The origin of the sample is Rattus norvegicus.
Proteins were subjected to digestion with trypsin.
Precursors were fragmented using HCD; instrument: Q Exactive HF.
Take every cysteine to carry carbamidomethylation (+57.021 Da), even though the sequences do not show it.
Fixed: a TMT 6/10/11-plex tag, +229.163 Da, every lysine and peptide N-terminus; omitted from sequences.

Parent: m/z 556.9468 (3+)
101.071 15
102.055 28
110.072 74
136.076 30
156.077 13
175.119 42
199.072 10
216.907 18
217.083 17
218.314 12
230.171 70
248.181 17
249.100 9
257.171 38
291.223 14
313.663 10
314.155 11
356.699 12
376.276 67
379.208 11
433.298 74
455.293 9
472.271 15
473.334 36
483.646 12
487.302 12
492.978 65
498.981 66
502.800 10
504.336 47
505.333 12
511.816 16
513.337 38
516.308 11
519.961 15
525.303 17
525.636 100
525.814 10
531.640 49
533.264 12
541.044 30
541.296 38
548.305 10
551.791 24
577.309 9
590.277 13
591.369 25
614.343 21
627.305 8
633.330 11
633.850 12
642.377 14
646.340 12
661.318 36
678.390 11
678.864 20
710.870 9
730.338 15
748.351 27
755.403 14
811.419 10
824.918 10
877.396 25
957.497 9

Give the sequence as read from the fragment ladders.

From precursor m/z 556.9468 and charge 3+, the neutral mass comes to 1667.819 Da.

y-ion series, C-terminus onward, starting at 19.018 (water plus a proton):
y1 376.276: +357.258 = K(+229.16)
y2 433.298: +57.022 = G
y3 504.336: +71.038 = A
y4 591.369: +87.033 = S
y5 678.390: +87.021 = S
From the last y ion up to MH+: 990.44 = a stretch that the mass alone does not identify

Reading from the N-terminal end, the b series starts at a proton (1.007):
b ion 533.264: +532.257 = a stretch that the mass alone does not identify
b ion 590.277: +57.013 = G
b ion 661.318: +71.041 = A
b ion 748.351: +87.033 = S
b ion 877.396: +129.045 = E

Across the two ladders, b 877.396 to the complement of y 678.390: 114.05 = N

Result: (532.257 Da)GASENSSAGK, incomplete where a mass is shown.

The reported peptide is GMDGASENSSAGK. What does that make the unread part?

[TMT6plex]-GMD accounts for the 532.257 gap (calc. 532.252).
Peptide mass: 1667.819 Da (calculated).

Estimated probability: 99%
Matched peaks: 433.298 [y2], 230.171 [intact tag], 376.276 [y1], 504.336 [y3], 661.318 [b5], 102.055 [imm E], 748.351 [b6], 877.396 [b7], 591.369 [y4], 730.338 [b6-H2O], 590.277 [b4], 533.264 [b3], 487.302 [y3-NH3], 678.390 [y5]